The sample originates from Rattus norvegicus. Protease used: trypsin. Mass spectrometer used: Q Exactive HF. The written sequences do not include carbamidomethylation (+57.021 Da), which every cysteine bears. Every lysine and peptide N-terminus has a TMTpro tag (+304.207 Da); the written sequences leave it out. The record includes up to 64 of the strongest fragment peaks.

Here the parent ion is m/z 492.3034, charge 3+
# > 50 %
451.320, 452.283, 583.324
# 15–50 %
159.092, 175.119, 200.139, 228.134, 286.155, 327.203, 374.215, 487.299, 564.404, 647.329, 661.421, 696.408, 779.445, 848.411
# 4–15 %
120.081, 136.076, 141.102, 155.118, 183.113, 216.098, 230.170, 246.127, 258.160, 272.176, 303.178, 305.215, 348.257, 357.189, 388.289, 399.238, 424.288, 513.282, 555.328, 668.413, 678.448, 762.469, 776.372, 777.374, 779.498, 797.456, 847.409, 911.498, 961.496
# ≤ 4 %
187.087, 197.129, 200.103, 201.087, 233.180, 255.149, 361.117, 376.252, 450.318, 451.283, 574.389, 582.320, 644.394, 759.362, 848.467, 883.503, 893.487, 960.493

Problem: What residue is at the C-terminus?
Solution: The residue is lysine (K).

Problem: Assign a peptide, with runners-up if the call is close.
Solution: FMLTNLK
Confidence: 99%
Runners-up: n/a

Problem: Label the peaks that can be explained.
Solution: 120.081 [F immonium]; 200.139 [internal NL-CO]; 216.098 [internal TN]; 228.134 [internal NL]; 305.215 [cleaved tag]; 424.288 [a1]; 451.320 [y1]; 452.283 [b1]; 555.328 [a2]; 564.404 [y2]; 583.324 [b2]; 661.421 [y3-NH3]; 668.413 [a3]; 678.448 [y3]; 696.408 [b3]; 762.469 [y4-NH3]; 779.445 [b4-H2O]; 779.498 [y4]; 797.456 [b4]; 883.503 [a5]; 893.487 [b5-H2O]; 911.498 [b5]

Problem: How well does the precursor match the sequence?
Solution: The theoretical value, m/z 492.3031, yields a relative error of +0.6 ppm.

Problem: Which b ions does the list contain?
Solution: b1, b2, b3, b4 and b5.

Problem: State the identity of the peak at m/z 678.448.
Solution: The peak at m/z 678.448 is the ion y3, which here means the last 3 residues (NLK), charge 1+.